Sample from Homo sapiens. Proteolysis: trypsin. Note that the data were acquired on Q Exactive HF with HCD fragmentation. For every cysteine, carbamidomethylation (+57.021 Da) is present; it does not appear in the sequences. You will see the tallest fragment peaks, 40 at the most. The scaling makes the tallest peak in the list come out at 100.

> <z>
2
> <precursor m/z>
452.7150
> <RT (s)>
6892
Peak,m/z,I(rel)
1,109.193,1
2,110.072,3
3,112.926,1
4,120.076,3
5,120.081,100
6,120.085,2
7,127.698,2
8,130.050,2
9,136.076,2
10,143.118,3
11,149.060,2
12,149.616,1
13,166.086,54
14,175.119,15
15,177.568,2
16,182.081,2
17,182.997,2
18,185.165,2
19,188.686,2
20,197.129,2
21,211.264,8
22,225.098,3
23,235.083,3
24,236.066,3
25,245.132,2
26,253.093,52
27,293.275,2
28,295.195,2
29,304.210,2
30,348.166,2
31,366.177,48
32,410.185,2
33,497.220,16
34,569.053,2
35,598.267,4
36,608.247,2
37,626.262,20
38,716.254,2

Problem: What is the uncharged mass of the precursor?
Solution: Mass (neutral) 903.415 Da, computed as (m/z − 1.00728) × 2.

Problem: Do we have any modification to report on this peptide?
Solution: The answer is no.

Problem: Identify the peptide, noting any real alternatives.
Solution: DHIMEIF
Estimated probability: 0.98

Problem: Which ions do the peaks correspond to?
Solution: 110.07 = H immonium; 120.08 = F immonium; 166.09 = y1; 225.10 = a2; 235.08 = b2-H2O; 245.13 = int IM; 253.09 = b2; 348.17 = b3-H2O; 366.18 = b3; 497.22 = b4; 598.27 = a5; 608.25 = b5-H2O; 626.26 = b5